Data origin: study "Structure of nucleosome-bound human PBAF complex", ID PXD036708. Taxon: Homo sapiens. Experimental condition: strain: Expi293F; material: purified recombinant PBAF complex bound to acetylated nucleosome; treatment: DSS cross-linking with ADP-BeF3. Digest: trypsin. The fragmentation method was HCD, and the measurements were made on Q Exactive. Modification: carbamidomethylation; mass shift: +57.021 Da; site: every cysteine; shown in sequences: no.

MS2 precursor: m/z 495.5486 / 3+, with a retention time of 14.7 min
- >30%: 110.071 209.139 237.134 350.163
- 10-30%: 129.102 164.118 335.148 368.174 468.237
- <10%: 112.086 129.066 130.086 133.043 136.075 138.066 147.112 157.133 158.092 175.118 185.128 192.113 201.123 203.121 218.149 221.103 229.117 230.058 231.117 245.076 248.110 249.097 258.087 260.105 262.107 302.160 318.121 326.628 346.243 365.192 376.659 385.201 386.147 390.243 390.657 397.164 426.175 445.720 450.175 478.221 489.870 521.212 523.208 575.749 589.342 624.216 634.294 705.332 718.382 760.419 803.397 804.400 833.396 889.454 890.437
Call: M[Oxidation]QQHE[Dehydrated]QALADCR
Match probability: 0.25
Neutral mass: 1483.624 Da
Peak identities: immonium H 110.071, immonium R-NH3 112.086, immonium C(cam) 133.043, y1-NH3 158.092, y1 175.118, b2-H2O 258.087, b4-H2O 2+ 262.107, y2-NH3 318.121, b5 2+ 326.628, y2 335.148, b3-H2O 386.147, b6 2+ 390.657, b7 2+ 426.175, y3 450.175, parent-NH3 3+ 489.870, y4 521.212, b4-H2O 523.208, b10 2+ 575.749, y5 634.294, y6 705.332, y7 833.396